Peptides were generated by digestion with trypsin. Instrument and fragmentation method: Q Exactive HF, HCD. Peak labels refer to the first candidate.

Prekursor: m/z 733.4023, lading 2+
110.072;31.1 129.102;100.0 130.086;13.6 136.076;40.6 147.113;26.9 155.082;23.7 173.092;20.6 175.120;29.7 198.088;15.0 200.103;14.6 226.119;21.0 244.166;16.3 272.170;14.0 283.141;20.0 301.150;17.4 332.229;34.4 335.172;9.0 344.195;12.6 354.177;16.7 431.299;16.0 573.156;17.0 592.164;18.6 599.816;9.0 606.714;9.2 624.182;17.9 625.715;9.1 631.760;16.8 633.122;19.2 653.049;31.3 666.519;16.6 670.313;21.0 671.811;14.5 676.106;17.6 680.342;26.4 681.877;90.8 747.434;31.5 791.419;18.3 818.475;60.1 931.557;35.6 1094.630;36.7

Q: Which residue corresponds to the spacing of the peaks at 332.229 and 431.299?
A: A residue mass of 99.068, that of valine (V), matches the observed gap of 99.070.

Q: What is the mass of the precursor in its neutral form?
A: Neutral mass: 1464.790 Da; formula: (m/z − 1.00728) × 2.

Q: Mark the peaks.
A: y1 +K 147.113; y2 +K[Carbamidomethyl] 332.229; y3 +V 431.299; y6 +SQT 747.434; y7 +A 818.475; y8 +I 931.557; y9 +Y 1094.630; b2 +AT 173.092; b4 +AG 301.150; y1-H2O 129.102; y1-NH3 130.086; b2-H2O 155.082; b3-H2O 226.119; b4-H2O 283.141; b5-H2O 354.177; internal AGA 200.103; immonium Y 136.076

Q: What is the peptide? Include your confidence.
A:
1. ATAGAYIASQTVK[Carbamidomethyl]K, 90%

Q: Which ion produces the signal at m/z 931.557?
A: Peak m/z 931.557 -> y8: the last 8 residues (IASQTVKK), charge 1+.

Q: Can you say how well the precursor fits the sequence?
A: theoretical_mz=733.4041; error=-2.5 ppm.

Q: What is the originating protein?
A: Proteasome subunit beta type-5 (PSMB5, P28074), residues 79 to 92.

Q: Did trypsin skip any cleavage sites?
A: None present.